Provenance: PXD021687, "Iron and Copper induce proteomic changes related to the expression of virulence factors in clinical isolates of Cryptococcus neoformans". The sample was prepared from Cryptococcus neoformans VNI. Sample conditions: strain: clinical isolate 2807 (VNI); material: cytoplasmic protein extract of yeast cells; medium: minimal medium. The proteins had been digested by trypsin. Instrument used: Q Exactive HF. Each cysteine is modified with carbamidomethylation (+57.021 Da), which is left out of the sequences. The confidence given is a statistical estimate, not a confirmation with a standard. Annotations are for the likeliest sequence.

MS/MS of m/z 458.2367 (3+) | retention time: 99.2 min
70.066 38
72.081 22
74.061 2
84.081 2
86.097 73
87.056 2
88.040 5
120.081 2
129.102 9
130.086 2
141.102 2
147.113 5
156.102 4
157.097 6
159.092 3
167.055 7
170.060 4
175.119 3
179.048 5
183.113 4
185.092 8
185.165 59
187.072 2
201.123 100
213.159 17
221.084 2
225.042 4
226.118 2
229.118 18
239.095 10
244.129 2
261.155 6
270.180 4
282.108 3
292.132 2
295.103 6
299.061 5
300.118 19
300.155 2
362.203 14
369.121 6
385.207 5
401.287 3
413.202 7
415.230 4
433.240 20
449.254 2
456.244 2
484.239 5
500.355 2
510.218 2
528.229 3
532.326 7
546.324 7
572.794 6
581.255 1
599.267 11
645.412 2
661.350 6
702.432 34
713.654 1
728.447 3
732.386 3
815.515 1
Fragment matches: y1+ at 147.113, y1++ at 74.061, y2+ at 261.155, y3+ at 362.203, y4+ at 433.240, y5+ at 546.324, y6+ at 661.350, y7+ at 732.386, y11++ at 572.794, b2+ at 229.118, b4+ at 413.202, b5+ at 528.229, y1-H2O+ at 129.102, y1-NH3+ at 130.086, y2-NH3+ at 244.129, y4-H2O+ at 415.230, b5-H2O+ at 510.218, a1+ at 88.040, a2+ at 201.123, a4+ at 385.207, internal PS-CO at 157.097, internal PS at 185.092, internal AD at 187.072, internal PSD-H2O at 282.108, internal PSD at 300.118, internal DLA at 300.155, internal PSDLA at 484.239, internal PSDLAD at 599.267, imm(P) at 70.066, imm(K-NH3) at 84.081, imm(L/I) at 86.097, imm(N) at 87.056
Suggested sequence: DIPSDLADLATNK [0.99]
PTMs: none
Mass error: +0.1 ppm
Bonds covered: 10 of 12
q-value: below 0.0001
Organism: Cryptococcus neoformans
Observed mass: 1371.688 Da
Stretches of unproven order: D1-I2, P3-S4
Probably co-isolated: VIGLMLLR, charge 2, m/z 457.80; its peaks: y1+ at 175.119, b2+ at 213.159, b3+ at 270.180, y3+ at 401.287, y4+ at 532.326, y5+ at 645.412, y6+ at 702.432, y7+ at 815.515